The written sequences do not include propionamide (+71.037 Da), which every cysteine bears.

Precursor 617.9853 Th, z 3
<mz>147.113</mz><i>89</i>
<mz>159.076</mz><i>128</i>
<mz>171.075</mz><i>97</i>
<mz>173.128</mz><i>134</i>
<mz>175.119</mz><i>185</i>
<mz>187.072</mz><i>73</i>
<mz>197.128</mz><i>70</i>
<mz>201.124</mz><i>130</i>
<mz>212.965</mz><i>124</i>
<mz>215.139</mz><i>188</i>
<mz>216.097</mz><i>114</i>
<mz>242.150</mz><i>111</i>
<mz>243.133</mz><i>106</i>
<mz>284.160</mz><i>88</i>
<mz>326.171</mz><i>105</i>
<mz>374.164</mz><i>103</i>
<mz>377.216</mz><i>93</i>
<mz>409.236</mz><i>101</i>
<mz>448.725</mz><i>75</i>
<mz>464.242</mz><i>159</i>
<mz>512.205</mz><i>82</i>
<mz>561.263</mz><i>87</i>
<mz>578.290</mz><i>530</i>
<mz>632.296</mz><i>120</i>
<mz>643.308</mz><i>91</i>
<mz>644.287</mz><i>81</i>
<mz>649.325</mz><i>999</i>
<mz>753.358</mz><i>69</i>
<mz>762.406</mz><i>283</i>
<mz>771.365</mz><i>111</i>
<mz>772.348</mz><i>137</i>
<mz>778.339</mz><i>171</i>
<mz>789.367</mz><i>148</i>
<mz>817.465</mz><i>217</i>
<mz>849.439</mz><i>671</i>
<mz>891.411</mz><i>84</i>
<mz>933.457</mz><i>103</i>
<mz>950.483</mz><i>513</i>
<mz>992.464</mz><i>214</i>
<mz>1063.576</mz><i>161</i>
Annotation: 175.119: y1 +R | 377.216: y3 +TT | 464.242: y4 +S | 578.290: y5 +N | 649.325: y6 +A | 762.406: y7 +L | 849.439: y8 +S | 950.483: y9 +T | 1063.576: y10 +I | 159.076: b2 +AS | 374.164: b4 +NT | 789.367: b8 | 561.263: y5-NH3 | 632.296: y6-NH3 | 933.457: y9-NH3 | 643.308: b7-H2O | 644.287: b7-NH3 | 771.365: b8-H2O | 772.348: b8-NH3 | 173.128: internal-SL-CO | 197.128: internal-IT-H2O | 201.124: internal-SL | 215.139: internal-IT | 216.097: internal-NT | 242.150: internal-LQ
Proposed peptide: ASNTSSLQITSLANSTTR 0.99
Elemental formula: C74H130N24O31 | Monoisotopic mass: 1850.9334 Da | Mass error: +0.4 ppm | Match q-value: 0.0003 | Peptide ends: one end was not made by the enzyme | Stretches of unproven order: A1-S2, N3-T4, S5-Q8

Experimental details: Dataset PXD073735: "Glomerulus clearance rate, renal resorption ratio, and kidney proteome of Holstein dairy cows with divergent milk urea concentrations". The sample originates from Bos taurus. Sample conditions: strain: German Holstein; material: kidney cortex and medulla; medium: total mixed ration, 15% crude protein. Digestion protease: trypsin. Instrument for these spectra: Q Exactive HF.